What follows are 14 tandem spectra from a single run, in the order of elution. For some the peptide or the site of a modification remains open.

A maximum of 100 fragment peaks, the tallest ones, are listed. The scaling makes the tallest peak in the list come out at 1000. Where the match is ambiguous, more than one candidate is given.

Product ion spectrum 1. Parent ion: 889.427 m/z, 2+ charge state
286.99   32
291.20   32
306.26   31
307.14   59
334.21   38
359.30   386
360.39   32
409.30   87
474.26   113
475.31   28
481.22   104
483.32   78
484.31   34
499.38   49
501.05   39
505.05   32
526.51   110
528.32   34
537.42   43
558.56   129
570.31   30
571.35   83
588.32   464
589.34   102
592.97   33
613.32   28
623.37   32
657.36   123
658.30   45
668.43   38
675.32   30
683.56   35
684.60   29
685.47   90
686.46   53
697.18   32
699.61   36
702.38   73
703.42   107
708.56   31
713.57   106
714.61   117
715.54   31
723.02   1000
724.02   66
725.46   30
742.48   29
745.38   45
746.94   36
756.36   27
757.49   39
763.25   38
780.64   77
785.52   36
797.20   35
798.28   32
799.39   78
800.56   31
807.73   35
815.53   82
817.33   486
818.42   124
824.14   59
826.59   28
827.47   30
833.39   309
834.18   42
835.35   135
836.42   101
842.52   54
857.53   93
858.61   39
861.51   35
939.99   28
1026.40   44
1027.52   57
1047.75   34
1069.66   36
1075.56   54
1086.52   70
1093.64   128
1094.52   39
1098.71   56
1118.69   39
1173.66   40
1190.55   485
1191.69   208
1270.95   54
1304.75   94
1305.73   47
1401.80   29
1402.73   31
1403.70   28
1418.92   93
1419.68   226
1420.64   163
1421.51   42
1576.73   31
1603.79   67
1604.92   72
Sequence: unidentified

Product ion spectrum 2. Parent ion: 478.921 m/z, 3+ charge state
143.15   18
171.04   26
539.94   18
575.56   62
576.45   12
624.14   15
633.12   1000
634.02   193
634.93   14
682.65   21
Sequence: AVNEKSCNCLLLK
How sure: very likely, 90%
From protein: Alpha-enolase (ENO1, P06733)
Residues: 331-343
Explained peaks:
y10 2+	575.56
y11 2+	633.12
y12 2+	682.65
b2	171.04

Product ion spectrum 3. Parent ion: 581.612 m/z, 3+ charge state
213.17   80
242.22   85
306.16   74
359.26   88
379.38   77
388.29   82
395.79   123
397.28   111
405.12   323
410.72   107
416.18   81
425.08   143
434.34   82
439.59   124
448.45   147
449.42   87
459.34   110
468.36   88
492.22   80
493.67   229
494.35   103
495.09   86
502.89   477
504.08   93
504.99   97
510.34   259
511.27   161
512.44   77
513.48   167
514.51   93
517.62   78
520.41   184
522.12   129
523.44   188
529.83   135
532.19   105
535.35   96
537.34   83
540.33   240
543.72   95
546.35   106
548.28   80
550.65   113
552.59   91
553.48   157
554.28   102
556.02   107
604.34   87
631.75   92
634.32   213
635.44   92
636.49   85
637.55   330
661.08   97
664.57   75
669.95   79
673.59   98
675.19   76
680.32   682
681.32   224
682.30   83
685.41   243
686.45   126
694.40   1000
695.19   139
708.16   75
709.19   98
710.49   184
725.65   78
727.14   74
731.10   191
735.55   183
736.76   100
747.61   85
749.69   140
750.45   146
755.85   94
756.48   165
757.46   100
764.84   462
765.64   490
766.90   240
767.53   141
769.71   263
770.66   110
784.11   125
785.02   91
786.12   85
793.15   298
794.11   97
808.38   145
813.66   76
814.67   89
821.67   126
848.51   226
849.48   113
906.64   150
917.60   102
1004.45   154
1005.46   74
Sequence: TGDGKILYSQCGDVMR
How sure: very likely, 90%
From protein: Myosin light polypeptide 6 (MYL6, P60660)
Residues: 22-37
Explained peaks:
y2	306.16
y3	405.12
y6	680.32
y7	808.38
y8 2+	448.45
y9 2+	529.83
y13 2+	735.55
y14 2+	793.15
y15 2+	821.67
y15 3+	548.28
b7	685.41
b8	848.51
b9 2+	468.36
b13 2+	669.95
b5 or b9-H2O 2+	459.34
y6 13C	681.32
b7 13C	686.45
b8 13C	849.48

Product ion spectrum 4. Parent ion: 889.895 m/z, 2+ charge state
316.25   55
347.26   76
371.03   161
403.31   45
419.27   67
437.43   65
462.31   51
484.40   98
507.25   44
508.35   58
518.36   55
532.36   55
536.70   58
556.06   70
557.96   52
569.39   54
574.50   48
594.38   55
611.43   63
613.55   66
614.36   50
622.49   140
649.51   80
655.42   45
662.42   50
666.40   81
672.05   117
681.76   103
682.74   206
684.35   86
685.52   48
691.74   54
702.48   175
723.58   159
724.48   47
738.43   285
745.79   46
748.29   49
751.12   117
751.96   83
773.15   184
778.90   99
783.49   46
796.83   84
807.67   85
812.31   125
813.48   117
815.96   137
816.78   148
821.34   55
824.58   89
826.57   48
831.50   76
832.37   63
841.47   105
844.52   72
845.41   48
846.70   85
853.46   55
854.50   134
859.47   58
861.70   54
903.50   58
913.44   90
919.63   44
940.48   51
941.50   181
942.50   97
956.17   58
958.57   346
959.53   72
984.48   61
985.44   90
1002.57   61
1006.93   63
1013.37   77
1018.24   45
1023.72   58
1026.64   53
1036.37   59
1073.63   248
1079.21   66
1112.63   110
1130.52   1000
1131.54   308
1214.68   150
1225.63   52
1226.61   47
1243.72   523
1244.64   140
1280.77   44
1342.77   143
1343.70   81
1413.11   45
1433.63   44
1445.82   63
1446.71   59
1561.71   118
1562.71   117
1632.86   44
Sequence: FSVCVLGDQQHCDEAK
How sure: very likely, 90%
From protein: Large ribosomal subunit protein uL1 (RPL10A, P62906)
Residues: 63-78
Explained peaks:
y3	347.26
y4	462.31
y6	702.48
y8	958.57
y9	1073.63
y10	1130.52
y11	1243.72
y11 2+	622.49
y12	1342.77
y12 2+	672.05
y13	1445.82
y13 2+	723.58
y14 2+	773.15
y15 2+	816.78
b4	437.43
b6	649.51
b11	1214.68
b14	1561.71
b15	1632.86
y6-H2O	684.35
y8-H2O	940.48
y8-NH3	941.50
y10-H2O	1112.63
y11-H2O	1225.63
y15-H2O 2+	807.67
b3-H2O	316.25
b4-H2O	419.27
b5-H2O	518.36
a5	508.35
y6-H2O 13C	685.52
y8-NH3 13C	942.50
y8 13C	959.53
y10 13C	1131.54
y11 13C	1244.64
y12 13C	1343.70
y13 13C	1446.71
b14 13C	1562.71

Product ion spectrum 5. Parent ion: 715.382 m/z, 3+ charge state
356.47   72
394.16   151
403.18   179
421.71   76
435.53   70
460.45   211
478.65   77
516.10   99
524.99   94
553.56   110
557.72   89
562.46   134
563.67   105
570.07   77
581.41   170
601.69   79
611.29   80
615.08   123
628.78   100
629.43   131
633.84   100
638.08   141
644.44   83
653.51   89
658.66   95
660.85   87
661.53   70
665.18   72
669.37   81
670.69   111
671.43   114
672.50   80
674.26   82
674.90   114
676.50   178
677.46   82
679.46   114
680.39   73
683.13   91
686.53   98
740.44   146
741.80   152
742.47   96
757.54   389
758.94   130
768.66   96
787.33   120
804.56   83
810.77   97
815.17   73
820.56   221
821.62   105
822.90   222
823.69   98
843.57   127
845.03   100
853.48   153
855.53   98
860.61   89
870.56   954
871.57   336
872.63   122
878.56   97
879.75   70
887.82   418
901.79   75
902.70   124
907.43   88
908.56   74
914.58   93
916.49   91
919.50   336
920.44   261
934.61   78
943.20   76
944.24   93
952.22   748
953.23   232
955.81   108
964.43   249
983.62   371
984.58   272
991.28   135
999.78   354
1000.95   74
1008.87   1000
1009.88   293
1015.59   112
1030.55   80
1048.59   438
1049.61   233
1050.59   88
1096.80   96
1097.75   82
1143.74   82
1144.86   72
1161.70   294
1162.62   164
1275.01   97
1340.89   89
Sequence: KLEEEQIILEDQNCKLAK
How sure: very likely, 90%
From protein: Myosin-9 (MYH9, P35579)
Residues: 975-992
Explained peaks:
y5	562.46
y6	676.50
y7	804.56
y8	919.50
y8 2+	460.45
y9	1048.59
y9 2+	524.99
y10	1161.70
y10 2+	581.41
y11 2+	638.08
y15 2+	887.82
y16 2+	952.22
y17 2+	1008.87
b5	629.43
b6	757.54
b7	870.56
b8	983.62
b9	1096.80
b14 2+	843.57
b17 2+	999.78
y16-H2O 2+	943.20
b6-NH3	740.44
b7-NH3	853.48
y6 13C	677.46
b7 13C	871.57
b8 13C	984.58
y9 13C	1049.61
b9 13C	1097.75
y10 13C	1162.62

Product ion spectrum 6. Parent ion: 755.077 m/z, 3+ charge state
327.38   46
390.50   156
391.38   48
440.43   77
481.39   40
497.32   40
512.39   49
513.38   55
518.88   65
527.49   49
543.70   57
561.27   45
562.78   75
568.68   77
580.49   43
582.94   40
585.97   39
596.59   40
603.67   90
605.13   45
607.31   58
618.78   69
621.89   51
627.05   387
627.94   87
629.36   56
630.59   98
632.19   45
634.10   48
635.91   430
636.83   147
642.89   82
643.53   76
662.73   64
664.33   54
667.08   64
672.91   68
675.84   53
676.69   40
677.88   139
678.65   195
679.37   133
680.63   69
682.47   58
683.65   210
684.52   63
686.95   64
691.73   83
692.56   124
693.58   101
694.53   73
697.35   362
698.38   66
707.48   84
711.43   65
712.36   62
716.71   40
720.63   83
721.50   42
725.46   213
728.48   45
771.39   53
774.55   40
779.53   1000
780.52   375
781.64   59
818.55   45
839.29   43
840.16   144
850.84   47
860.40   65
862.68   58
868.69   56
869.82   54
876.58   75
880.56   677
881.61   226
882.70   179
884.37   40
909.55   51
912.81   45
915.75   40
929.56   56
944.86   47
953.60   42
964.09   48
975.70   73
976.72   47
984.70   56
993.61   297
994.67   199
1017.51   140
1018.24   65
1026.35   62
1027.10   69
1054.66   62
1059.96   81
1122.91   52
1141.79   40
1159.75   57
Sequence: no peptide assigned

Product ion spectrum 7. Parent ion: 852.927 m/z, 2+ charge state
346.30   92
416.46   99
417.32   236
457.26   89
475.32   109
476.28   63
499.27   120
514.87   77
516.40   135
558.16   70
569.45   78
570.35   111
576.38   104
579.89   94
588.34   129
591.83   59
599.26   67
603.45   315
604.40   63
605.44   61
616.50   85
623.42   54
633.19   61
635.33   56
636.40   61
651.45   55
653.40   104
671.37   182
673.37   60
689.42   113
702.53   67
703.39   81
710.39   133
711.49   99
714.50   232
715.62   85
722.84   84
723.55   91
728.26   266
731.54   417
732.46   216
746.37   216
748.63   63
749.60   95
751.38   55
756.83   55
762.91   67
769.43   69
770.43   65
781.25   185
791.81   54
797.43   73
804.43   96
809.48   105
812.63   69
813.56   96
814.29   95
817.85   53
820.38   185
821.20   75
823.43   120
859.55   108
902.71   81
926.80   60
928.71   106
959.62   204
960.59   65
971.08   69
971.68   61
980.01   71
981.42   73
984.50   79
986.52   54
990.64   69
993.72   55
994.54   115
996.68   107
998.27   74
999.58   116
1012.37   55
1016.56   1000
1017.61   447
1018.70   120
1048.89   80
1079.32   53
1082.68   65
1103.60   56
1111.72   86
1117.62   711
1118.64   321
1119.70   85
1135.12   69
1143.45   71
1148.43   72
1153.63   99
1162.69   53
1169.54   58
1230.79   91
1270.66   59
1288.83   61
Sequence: EICELTGIDQSVLER
How sure: very likely, 90%
From protein: Unconventional myosin-Ib (MYO1B, O43795)
Residues: 308-322
Explained peaks:
y3	417.32
y4	516.40
y5	603.45
y6	731.54
y8	959.62
y9	1016.56
y10	1117.62
y11	1230.79
b3	346.30
b4	475.32
b5	588.34
b6	689.42
b7	746.37
b8	859.55
b12	1288.83
y6-NH3	714.50
y9-NH3	999.58
b4-H2O	457.26
b5-H2O	570.35
b6-H2O	671.37
b12-H2O	1270.66
y5 13C	604.40
y6-NH3 13C	715.62
y6 13C	732.46
y8 13C	960.59
y9 13C	1017.61
y10 13C	1118.64

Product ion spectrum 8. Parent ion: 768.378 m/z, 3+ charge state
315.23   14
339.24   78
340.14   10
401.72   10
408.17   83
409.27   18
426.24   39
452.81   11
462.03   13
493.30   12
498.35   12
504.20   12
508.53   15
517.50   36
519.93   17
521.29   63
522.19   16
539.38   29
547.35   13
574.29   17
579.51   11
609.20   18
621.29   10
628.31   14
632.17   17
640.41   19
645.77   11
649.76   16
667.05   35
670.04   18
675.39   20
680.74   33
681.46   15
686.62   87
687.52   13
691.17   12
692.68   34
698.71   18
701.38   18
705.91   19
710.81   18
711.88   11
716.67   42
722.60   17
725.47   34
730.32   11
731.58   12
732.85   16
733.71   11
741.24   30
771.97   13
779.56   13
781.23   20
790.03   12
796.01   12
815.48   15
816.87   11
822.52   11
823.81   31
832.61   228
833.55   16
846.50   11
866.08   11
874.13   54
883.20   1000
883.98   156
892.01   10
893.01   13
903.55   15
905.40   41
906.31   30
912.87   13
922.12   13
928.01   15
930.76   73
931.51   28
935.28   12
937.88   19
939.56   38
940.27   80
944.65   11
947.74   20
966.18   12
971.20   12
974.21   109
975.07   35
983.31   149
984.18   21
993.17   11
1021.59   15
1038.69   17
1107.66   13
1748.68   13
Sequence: [-17.0265]-QVQSLTCEVDALKGTNESLER
How sure: very likely, 90%
From protein: Vimentin (VIM, P08670)
Residues: 322-342
Explained peaks:
y8	905.40
y9 2+	517.50
y12 2+	667.05
y13 2+	716.67
y15 2+	832.61
y16 2+	883.20
y17 2+	939.56
y18 2+	983.31
b3	339.24
b4	426.24
b5	539.38
y16-H2O 2+	874.13
y18-H2O 2+	974.21
b4-H2O	408.17
b4-H2O 13C	409.27
y8 13C	906.31

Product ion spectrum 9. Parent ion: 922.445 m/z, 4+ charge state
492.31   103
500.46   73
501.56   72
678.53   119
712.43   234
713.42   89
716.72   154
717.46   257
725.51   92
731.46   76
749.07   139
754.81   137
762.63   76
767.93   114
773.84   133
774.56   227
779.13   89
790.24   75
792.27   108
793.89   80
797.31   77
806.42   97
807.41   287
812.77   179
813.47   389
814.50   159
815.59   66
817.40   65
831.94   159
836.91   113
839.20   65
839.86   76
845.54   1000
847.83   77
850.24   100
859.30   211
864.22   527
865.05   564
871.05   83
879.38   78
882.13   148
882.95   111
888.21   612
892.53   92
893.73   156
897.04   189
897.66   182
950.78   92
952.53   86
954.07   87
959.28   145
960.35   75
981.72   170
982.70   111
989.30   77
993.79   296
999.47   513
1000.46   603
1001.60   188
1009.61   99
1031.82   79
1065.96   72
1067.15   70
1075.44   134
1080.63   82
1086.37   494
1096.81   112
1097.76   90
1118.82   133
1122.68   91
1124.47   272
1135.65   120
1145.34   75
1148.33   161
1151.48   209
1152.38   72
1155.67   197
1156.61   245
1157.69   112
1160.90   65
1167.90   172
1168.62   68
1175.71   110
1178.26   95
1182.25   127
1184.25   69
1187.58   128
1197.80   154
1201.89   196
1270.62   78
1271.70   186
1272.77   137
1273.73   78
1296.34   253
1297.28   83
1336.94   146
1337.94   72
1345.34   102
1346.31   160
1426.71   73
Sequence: unidentified

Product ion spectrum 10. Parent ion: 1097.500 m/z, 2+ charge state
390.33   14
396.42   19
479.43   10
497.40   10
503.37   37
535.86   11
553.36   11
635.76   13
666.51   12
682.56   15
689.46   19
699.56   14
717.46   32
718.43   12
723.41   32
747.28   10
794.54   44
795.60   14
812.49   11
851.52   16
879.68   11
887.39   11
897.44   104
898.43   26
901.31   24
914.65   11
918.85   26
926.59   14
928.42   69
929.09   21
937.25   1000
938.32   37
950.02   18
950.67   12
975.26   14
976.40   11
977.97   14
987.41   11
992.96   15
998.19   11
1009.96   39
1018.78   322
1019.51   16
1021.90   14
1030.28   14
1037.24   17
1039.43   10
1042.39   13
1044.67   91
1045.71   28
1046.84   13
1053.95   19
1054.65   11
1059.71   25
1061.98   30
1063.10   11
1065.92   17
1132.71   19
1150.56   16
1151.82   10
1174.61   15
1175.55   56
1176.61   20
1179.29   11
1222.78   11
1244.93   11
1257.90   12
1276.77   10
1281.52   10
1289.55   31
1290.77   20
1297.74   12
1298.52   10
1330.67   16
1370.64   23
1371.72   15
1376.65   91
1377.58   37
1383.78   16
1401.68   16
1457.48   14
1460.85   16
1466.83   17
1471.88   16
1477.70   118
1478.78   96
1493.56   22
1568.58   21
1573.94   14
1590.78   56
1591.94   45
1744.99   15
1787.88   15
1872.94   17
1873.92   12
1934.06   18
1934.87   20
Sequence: SAYPGQITSNMFCAGYLEGGK
How sure: very likely, 90%
From protein: Serine protease 1 (PRSS1, P00760)
Residues: 173-193
Explained peaks:
y5	503.37
y7	723.41
y8	794.54
y9	897.44
y10	1044.67
y11	1175.55
y12	1289.55
y13	1376.65
y14	1477.70
y15	1590.78
y18 2+	937.25
y19 2+	1018.78
b7	717.46
b7 13C	718.43
y8 13C	795.60
y9 13C	898.43
y10 13C	1045.71
y11 13C	1176.61
y13 13C	1377.58
y14 13C	1478.78
y15 13C	1591.94

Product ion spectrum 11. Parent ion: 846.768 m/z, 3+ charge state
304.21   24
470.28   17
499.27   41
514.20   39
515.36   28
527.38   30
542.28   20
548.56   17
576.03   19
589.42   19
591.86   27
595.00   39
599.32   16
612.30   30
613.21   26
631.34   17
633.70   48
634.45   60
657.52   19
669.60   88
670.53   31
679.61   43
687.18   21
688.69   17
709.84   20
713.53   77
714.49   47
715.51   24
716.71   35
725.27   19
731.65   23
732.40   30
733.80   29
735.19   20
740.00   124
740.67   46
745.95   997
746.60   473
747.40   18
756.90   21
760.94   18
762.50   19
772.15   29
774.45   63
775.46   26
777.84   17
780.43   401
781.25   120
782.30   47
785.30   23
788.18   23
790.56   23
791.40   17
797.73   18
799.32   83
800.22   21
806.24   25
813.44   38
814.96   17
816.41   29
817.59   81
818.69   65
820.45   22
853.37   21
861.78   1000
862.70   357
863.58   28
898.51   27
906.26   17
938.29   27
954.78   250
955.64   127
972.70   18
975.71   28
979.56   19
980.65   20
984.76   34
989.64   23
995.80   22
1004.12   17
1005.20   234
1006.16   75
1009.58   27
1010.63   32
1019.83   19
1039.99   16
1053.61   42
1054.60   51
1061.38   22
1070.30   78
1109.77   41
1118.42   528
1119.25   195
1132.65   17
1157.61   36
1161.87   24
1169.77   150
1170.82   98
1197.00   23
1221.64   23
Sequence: SLCPETWPTWAGRPQDGVAVLVR
How sure: very likely, 90%
From protein: Unconventional myosin-Ic (MYO1C, O00159)
Residues: 677-699
Explained peaks:
y10	1053.61
y13 2+	669.60
y16 2+	861.78
y17 2+	954.78
y18 2+	1005.20
y20 2+	1118.42
y20 3+	745.95
y21 2+	1169.77
y21 3+	780.43
b3	304.21
b7	817.59
y20-H2O 3+	740.00
b7-H2O	799.32
b7-H2O 13C	800.22

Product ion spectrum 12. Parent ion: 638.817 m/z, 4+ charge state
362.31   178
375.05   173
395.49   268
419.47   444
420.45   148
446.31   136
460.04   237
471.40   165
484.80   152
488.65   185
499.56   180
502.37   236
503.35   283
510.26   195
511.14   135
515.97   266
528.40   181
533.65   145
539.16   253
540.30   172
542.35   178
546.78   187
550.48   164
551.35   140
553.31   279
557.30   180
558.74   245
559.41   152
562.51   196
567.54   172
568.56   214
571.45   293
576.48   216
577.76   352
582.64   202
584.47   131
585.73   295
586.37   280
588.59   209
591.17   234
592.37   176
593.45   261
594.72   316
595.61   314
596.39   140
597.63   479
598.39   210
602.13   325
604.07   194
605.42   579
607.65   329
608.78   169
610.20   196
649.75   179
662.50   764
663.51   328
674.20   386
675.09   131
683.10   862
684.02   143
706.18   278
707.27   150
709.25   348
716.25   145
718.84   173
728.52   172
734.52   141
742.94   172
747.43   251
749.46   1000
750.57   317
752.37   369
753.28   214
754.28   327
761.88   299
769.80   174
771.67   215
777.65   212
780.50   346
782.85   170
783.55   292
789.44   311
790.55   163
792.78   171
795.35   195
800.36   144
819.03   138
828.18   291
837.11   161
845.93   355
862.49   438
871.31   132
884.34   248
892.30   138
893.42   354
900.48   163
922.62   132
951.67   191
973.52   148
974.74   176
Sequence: VASISLPTSCASAGTQCLISGWGNTK
How sure: very likely, 90%
From protein: Serine protease 1 (PRSS1, P00760)
Residues: 123-148
Explained peaks:
y3	362.31
y4	419.47
y5	605.42
y6	662.50
y7	749.46
y8	862.49
y13 2+	683.10
b6	571.45
b13 2+	594.72
b15 2+	674.20
b17 2+	789.44
b18 2+	845.93
b21 2+	974.74
b17-H2O 2+	780.50
y4 13C	420.45
y6 13C	663.51
y7 13C	750.57

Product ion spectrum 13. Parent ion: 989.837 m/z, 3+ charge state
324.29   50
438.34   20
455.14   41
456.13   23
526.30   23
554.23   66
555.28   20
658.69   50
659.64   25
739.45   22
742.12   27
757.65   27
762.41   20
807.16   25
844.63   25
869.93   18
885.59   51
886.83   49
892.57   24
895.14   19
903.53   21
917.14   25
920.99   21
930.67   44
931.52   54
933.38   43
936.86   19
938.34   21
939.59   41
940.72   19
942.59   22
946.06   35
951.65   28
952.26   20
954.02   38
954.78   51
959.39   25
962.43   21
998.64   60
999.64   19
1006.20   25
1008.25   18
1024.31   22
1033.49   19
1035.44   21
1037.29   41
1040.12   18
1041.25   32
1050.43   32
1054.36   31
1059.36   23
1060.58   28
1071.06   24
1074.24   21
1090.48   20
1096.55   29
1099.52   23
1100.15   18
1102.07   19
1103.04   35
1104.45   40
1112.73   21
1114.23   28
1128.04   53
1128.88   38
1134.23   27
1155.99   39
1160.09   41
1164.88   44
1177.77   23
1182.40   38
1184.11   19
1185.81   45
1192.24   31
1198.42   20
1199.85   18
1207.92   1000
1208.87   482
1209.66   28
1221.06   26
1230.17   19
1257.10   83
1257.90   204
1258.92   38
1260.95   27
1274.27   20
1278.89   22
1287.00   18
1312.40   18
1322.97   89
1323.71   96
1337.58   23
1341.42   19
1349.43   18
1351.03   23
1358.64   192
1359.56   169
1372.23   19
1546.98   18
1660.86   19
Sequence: DHAMVPLEEAAQEYQEKLQVALGELR
How sure: near certain, 99%
Intensity explained: 35%
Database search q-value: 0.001
From protein: E3 ubiquitin-protein ligase TRIM21 (TRIM21, P19474)
Residues: 122-147
Stretches of unproven order: D1-H2, P6-E13, Y14-K17, V20-R26
Explained peaks:
y7	757.65
y8	885.59
y9	998.64
y13	1546.98
y21 2+	1207.92
y22 2+	1257.10
y23 2+	1322.97
y24 2+	1358.64
b3	324.29
b4	455.14
b5	554.23
b5 13C	555.28
y9 13C	999.64

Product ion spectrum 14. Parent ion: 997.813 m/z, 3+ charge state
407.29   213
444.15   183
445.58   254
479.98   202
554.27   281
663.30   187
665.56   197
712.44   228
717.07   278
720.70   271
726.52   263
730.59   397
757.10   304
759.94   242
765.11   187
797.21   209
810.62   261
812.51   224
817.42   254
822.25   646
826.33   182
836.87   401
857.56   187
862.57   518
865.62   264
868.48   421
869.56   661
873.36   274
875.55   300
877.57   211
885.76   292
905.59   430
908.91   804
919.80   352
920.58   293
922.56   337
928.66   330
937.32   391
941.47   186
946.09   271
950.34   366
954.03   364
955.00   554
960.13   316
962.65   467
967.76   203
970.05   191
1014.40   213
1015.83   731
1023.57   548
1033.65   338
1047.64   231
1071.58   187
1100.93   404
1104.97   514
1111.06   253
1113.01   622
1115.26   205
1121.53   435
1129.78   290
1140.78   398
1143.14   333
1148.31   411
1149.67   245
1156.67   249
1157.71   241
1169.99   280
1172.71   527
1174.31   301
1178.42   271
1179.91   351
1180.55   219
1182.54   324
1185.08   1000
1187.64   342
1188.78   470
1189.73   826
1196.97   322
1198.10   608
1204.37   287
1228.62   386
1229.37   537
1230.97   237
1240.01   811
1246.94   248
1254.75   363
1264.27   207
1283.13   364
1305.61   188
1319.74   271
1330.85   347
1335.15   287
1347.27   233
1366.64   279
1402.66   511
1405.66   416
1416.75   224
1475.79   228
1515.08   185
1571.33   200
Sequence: no peptide assigned

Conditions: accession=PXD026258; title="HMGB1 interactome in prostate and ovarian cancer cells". Sample organism: Homo sapiens. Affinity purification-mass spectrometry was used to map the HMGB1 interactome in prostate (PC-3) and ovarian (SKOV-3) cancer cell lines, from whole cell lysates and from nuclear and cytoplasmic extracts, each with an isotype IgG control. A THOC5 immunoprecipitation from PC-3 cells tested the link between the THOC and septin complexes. Recorded for this sample: material: cancer cells. Proteins were subjected to digestion with trypsin. Instrument used: LTQ Orbitrap Velos. Fragmentation used: CID. Fragment masses are of low resolution, good to about 0.5 m/z.